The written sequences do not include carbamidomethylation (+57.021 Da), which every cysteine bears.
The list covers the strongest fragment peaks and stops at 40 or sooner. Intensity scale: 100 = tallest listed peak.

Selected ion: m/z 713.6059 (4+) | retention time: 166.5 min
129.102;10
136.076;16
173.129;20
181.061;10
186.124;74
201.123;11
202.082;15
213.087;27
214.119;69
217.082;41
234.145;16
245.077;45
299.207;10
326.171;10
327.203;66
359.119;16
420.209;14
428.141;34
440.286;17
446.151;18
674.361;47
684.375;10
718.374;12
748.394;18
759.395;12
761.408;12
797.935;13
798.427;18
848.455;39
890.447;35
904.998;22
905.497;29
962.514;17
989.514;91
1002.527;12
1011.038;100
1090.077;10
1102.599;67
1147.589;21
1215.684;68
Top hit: DENSINGTPDITVEIREHIQLNESK
Confidence: confident
Molecular formula: C119H195N35O46
Calculated mass: 2850.3995 Da
Mass error: -1.8 ppm
Bonds covered: 12 of 24
Organism: Homo sapiens
Precursor neutral mass: 2850.394 Da
Order not fixed by the main ion series: D1-E2, I5-N6, G7-T8, E14-I19, Q20-E23, S24-K25
Identified fragments: {"y1-H2O": 129.10, "a2": 217.08, "y2": 234.15, "b2": 245.08, "internal-PDI": 326.17, "b3": 359.12, "b4-H2O": 428.14, "b4": 446.15, "y17^3": 674.36, "y6": 718.37, "y12^2": 748.39, "y13^2": 797.94, "y14^2": 848.46, "y15^2": 905.00, "y15^2+i": 905.50, "y16^2": 962.51, "y17-NH3^2": 1002.53, "y17^2": 1011.04, "y19^2": 1090.08}

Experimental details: The sample analysed here came from Homo sapiens. Recorded for this sample: method: Q Exactive, LC-MS/MS. Cleavage enzyme: trypsin. Fragmentation mode: HCD.